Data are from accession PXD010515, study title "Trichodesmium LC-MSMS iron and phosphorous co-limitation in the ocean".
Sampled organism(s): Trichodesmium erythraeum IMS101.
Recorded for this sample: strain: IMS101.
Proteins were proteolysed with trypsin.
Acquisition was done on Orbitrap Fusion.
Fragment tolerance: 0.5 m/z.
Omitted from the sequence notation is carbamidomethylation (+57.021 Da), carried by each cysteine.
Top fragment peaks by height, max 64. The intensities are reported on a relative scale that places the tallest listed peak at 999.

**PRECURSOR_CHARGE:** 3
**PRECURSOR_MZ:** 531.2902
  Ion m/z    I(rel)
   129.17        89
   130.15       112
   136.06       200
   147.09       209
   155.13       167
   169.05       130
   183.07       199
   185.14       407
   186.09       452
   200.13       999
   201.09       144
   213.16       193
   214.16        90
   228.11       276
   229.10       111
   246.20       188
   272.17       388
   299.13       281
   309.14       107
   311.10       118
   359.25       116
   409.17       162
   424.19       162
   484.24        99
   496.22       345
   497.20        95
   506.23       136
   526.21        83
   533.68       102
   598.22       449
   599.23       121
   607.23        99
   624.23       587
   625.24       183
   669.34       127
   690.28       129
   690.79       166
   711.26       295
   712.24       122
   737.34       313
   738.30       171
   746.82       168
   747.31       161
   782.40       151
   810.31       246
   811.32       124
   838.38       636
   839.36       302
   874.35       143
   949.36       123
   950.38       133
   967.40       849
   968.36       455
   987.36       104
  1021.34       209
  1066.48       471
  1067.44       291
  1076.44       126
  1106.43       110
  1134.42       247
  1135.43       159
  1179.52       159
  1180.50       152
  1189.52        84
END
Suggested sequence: NLGQLVETLQSHPR
P(correct): 0.99
Modifications: none; Formula: C68H114N22O22; Monoisotopic mass: 1590.8478 Da; Precursor error: +0.6 ppm; Matched intensity: 48%; Cleavages seen: 10 of 13; Protein match: Hydrogen:quinone oxidoreductase (Tery_3368, Q10Z54); Location: 97-110; Species: Trichodesmium erythraeum; Neutral mass: 1590.849 Da; Order not fixed by the main ion series: N1-L2, G3-Q4, P13-R14
Labelled peaks: 200.13 -> a(2); 228.11 -> b(2); 272.17 -> y(2); 409.17 -> y(3); 484.24 -> y(8)++; 496.22 -> y(4); 497.20 -> y(4) 13C; 526.21 -> b(5); 533.68 -> y(9)++; 607.23 -> y(5)-NH3 or b(6)-H2O; 624.23 -> y(5); 737.34 -> y(6); 738.30 -> y(6) 13C; 838.38 -> y(7); 839.36 -> y(7) 13C; 950.38 -> y(8)-NH3 or b(9)-H2O; 967.40 -> y(8); 968.36 -> y(8) 13C; 1066.48 -> y(9); 1067.44 -> y(9) 13C; 1179.52 -> y(10)